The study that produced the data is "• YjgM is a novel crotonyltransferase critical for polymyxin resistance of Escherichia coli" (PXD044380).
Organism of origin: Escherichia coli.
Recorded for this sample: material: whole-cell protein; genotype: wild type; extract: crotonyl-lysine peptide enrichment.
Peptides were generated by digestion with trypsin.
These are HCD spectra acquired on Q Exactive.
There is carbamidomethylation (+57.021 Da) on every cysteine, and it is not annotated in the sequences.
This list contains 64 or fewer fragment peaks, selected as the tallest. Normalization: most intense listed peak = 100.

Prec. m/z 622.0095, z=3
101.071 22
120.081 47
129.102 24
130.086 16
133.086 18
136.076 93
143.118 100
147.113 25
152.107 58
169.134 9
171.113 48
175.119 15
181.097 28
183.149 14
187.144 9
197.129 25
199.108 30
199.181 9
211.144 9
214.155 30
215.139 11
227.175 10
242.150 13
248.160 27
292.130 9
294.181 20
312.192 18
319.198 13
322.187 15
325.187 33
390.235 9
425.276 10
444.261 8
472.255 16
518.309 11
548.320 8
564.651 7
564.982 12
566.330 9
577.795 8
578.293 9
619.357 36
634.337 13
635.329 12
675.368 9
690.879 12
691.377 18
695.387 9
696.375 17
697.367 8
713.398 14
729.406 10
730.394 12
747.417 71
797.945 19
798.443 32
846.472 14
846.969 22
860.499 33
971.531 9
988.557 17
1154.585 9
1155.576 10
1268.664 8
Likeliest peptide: QLPLNFYQIQTK(cr)FR (0.99)
PTMs: crotonylation on K12
Theoretical neutral mass: 1863.0043 Da
Precursor error: +1.3 ppm
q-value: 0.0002
From protein: Proline--tRNA ligase (proS, Q8X8W2)
Protein positions: 127-140
Taxon: Escherichia coli
Order not shown by the fragments: Q1-L2, P3-N5
Explained peaks: 175.12 = y1 +R, 322.19 = y2 +F, 518.31 = y3 +K(cr), 619.36 = y4 +T, 747.42 = y5 +Q, 860.50 = y6 +I, 988.56 = y7 +Q, 242.15 = b2 +QL, 566.33 = b5 +PLN, 713.40 = b6 +F, 729.41 = y5-H2O, 730.39 = y5-NH3, 971.53 = y7-NH3, 548.32 = b5-H2O, 695.39 = b6-H2O, 696.38 = b6-NH3, 101.07 = a1, 214.16 = a2, 325.19 = int(PLN), 472.26 = int(PLNF), 120.08 = imm F, 136.08 = imm Y